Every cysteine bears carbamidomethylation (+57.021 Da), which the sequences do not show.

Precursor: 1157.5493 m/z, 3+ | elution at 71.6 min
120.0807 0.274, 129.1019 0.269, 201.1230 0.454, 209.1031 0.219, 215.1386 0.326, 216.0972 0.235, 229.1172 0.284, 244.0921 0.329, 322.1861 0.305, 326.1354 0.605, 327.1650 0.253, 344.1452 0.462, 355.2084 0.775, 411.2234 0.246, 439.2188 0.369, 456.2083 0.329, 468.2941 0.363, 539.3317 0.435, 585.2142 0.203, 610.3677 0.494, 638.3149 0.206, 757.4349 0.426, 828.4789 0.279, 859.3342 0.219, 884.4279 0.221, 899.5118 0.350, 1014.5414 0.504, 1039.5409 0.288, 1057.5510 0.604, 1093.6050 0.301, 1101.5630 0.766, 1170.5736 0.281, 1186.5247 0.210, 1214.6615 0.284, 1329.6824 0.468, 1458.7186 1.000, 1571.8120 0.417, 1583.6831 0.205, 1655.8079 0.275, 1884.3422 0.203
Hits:
1) EVDLQSLKGSPDEENEEIEDLSDAAFAALHAK, probability 99%
Molecular formula: C148H232N38O58; Calculated mass: 3469.6373 Da; Source protein: KAT8 regulatory NSL complex subunit 1 (KANSL1, Q7Z3B3); Organism: Homo sapiens
Labelled peaks: 120.0807 (F immonium); 129.1019 (y1-H2O+); 201.1230 (a2+); 209.1031 (internal HA); 216.0972 (internal QS); 229.1172 (b2+); 244.0921 (internal EN); 322.1861 (internal ALH); 326.1354 (b3-H2O+); 344.1452 (b3+); 355.2084 (y3+); 439.2188 (b4-H2O+); 468.2941 (y4+); 539.3317 (y5+); 585.2142 (internal PDEEN); 610.3677 (y6+); 757.4349 (y7+); 828.4789 (y8+); 899.5118 (y9+); 1014.5414 (y10+); 1039.5409 (b10-H2O+); 1057.5510 (b10+); 1101.5630 (y11+); 1214.6615 (y12+); 1329.6824 (y13+); 1458.7186 (y14+); 1571.8120 (y15+)

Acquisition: This one is from Homo sapiens. Protease used: trypsin. Fragment ions were generated by HCD.